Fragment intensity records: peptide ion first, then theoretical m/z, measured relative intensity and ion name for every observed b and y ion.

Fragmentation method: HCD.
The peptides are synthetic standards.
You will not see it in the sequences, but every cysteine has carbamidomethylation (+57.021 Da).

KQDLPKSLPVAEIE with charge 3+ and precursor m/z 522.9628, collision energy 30
148.06 [100] y1
257.16 [2] b2
261.14 [42] y2
372.19 [5] b3
455.77 [5] b8^2
485.27 [20] b4
504.30 [3] b9^2
553.83 [16] b10^2
582.32 [2] b5
589.35 [18] b11^2
598.35 [2] y11^2
653.87 [51] b12^2
710.42 [6] b6
910.54 [4] b8

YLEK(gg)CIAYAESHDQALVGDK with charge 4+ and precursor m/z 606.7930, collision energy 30
147.11 [9] y1
262.14 [5] y2
277.15 [20] b2
319.16 [23] y3
404.69 [4] b5^2
406.20 [5] b3
418.23 [12] y4
461.23 [2] b6^2
478.23 [4] y13^3
491.75 [12] y9^2
496.75 [2] b7^2
531.31 [5] y5
535.27 [25] y10^2
599.79 [21] y11^2
602.35 [5] y6
635.31 [72] y12^2
648.34 [5] b4
673.66 [9] y17^3
716.67 [5] y18^3
716.84 [100] y13^2
730.41 [9] y7
752.36 [77] y14^2
754.37 [9] y19^3
790.36 [1] b12^2
808.37 [16] b5
808.90 [13] y15^2
845.44 [15] y8
888.91 [11] y16^2
921.45 [5] b6
982.50 [7] y9
992.49 [6] b7
1069.53 [9] y10
1198.57 [4] y11
1269.61 [3] y12

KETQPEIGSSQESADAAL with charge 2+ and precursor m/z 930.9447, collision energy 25
132.10 [4] y1
203.14 [13] y2
258.14 [5] b2
274.18 [6] y3
359.19 [8] b3
389.20 [5] y4
460.24 [6] y5
487.25 [81] b4
547.27 [6] y6
584.30 [4] b5
593.29 [2] b11^2
657.81 [15] b12^2
676.31 [4] y7
701.33 [10] b13^2
713.35 [27] b6
736.85 [12] b14^2
794.36 [81] b15^2
804.37 [5] y8
826.43 [89] b7
829.88 [100] b16^2
865.40 [88] b17^2
883.45 [11] b8
891.41 [3] y9
970.48 [15] b9
1035.46 [14] y11
1057.52 [10] b10
1148.54 [6] y12
1185.57 [14] b11
1314.62 [16] b12
1374.64 [20] y14
1401.65 [4] b13
1472.69 [7] b14